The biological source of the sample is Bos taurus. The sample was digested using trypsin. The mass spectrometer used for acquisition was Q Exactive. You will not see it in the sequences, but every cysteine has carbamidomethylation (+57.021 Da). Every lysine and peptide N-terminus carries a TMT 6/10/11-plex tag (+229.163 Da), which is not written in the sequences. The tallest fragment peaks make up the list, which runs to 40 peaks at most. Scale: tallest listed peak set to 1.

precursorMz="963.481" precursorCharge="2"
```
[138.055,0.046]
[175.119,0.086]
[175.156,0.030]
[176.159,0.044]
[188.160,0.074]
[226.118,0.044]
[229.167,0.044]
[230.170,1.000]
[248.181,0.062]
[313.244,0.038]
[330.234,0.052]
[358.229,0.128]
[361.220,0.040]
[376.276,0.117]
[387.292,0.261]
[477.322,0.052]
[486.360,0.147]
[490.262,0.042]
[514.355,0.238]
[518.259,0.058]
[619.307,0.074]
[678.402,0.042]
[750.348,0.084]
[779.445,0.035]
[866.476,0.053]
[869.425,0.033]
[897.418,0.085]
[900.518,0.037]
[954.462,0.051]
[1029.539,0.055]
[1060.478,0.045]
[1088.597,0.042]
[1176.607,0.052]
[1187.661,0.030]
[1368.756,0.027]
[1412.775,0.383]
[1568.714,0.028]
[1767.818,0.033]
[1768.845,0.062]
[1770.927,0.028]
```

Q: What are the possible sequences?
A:
* QCTMFYSTSNTK [99%]

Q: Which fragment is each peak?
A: 376.276 is y1; 477.322 is y2; 678.402 is y4; 779.445 is y5; 866.476 is y6; 1029.539 is y7; 1176.607 is y8; 1568.714 is y11; 358.229 is b1; 518.259 is b2; 619.307 is b3; 750.348 is b4; 897.418 is b5; 1060.478 is b6; 330.234 is a1; 490.262 is a2; 869.425 is a5; 230.170 is whole tag

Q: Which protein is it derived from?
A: Complement component 5 (C5, A0A0F6QMJ3), residues 1502 to 1513.